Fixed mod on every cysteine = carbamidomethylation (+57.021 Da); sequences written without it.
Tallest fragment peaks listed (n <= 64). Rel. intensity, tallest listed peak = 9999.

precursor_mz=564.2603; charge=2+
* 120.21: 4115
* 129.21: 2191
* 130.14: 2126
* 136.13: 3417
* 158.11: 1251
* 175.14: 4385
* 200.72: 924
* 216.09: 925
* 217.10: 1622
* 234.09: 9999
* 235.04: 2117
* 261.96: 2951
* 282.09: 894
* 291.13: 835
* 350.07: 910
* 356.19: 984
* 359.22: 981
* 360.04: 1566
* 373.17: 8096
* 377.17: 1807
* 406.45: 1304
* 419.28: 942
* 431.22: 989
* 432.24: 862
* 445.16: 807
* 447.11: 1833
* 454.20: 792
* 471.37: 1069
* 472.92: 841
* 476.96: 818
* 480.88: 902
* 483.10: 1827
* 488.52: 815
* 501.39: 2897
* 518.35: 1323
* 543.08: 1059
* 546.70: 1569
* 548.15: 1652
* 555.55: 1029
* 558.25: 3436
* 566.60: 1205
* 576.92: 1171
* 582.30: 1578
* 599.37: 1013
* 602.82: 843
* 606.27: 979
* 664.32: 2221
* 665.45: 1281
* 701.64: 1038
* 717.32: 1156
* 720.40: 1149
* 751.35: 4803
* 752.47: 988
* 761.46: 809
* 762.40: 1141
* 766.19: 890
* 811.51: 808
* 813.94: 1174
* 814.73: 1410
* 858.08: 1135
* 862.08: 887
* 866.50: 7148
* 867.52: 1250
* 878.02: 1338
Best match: NFDSYQPTR [0.99]
PTMs: none
Formula: C49H70N14O17
Monoisotopic mass: 1126.5043 Da
Explained intensity: 51%
Bond coverage: 6 of 8
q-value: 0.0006
Precursor neutral mass: 1126.506 Da
Order taken from the database: N1-F2, P7-T8
Fragment assignments: immonium F (120.21) | immonium Y (136.13) | y1-NH3 (158.11) | y1 (175.14) | a2 (234.09) | y3-NH3 (356.19) | b3-H2O (359.22) | b3-NH3 (360.04) | y3 (373.17) | b3 (377.17) | b4-NH3 (447.11) | y4 (501.39) | precursor-H2O^2 (555.55) | y5 (664.32) | y6 (751.35) | y6 M+1 (752.47) | y7 (866.50) | y7 M+1 (867.52)

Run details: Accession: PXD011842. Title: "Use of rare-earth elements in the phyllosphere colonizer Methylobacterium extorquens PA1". Source organism: Methylorubrum extorquens PA1. Cells lysed in 8 M urea by sonication, reduced with TCEP, alkylated with iodoacetamide, trypsin-digested, C18-desalted; nanoLC on a 50 cm EASY-Spray C18 column, Orbitrap Fusion DDA top-speed with HCD and ion-trap MS2. Experimental condition: strain: PA1; material: bacterial cells. Digestion protease: trypsin. Fragmentation was carried out by HCD, with Orbitrap Fusion as the instrument. Fragment masses are of low resolution, good to about 0.5 m/z.